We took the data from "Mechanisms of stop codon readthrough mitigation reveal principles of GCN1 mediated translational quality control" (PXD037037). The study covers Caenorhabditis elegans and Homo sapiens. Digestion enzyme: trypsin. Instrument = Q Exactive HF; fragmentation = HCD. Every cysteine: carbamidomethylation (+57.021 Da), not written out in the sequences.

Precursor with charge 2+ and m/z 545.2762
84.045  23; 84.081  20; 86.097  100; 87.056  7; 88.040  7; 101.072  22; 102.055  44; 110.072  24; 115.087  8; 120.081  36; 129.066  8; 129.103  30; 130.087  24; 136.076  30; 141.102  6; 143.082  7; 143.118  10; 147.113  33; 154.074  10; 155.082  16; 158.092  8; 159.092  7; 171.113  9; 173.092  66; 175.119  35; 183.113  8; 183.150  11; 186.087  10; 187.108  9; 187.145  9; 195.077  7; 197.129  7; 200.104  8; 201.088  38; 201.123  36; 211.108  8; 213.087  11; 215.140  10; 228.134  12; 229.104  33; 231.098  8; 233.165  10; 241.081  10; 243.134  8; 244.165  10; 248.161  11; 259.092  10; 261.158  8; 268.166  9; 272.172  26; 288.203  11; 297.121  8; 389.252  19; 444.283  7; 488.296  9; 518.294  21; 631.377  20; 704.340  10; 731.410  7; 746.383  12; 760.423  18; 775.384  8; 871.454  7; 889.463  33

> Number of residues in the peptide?
Peptide length = 9 residues.

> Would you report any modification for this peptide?
No.

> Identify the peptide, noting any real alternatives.
AEEELETLR [near certain, 99%]

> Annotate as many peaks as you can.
[(84.045, "E-H2O immonium"), (86.097, "L/I immonium"), (102.055, "E immonium"), (158.092, "y1-NH3"), (173.092, "a2"), (175.119, "y1"), (201.088, "b2"), (288.203, "y2"), (389.252, "y3"), (518.294, "y4"), (631.377, "y5"), (760.423, "y6"), (871.454, "y7-H2O"), (889.463, "y7")]